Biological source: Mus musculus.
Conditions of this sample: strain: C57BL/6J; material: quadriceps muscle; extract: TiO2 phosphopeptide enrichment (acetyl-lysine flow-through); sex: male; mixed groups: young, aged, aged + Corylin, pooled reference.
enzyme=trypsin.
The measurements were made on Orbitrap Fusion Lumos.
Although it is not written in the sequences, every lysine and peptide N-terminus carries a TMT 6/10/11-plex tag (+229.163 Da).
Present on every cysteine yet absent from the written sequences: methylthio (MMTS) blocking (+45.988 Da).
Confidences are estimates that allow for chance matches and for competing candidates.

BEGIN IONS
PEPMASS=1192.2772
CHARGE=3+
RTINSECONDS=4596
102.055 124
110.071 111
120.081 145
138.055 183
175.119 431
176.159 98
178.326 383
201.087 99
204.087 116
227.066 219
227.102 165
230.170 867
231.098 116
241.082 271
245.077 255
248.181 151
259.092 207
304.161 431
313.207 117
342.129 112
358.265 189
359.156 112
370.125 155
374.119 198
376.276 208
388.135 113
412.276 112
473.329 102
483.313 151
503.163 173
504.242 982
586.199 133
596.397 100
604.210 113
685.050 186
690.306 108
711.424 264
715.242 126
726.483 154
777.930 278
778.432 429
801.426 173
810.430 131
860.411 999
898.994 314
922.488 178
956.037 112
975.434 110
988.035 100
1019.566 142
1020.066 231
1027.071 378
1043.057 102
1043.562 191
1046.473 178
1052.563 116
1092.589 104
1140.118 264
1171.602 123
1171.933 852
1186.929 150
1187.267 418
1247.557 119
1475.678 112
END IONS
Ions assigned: 175.119 (y1 +R), 304.161 (y2 +E), 504.242 (y4 +AE), 690.306 (y6 +AD), 860.411 (y8 +GL), 975.434 (y9 +D), 1046.473 (y10 +A), 810.430 (b10++), 801.426 (b10-H2O++), 922.488 (b12-NH3++), 1043.057 (b14-NH3++), 1092.589 (b15-NH3++), 102.055 (imm E), 230.170 (cleaved tag), 1043.562 (b14-NH3++ isotope)
Rank 1: MVALMQ[Deamidated]EKNDLQLQVQAEADGLADAEER - outside chance, 30%; alternatively MVALMQEKN[Deamidated]DLQLQVQAEADGLADAEER - outside chance, 25%; alternatively MVALMQEKNDLQLQVQAEADGLADAEER selected as M+1 - outside chance, 5%
Precursor neutral mass: 3573.810 Da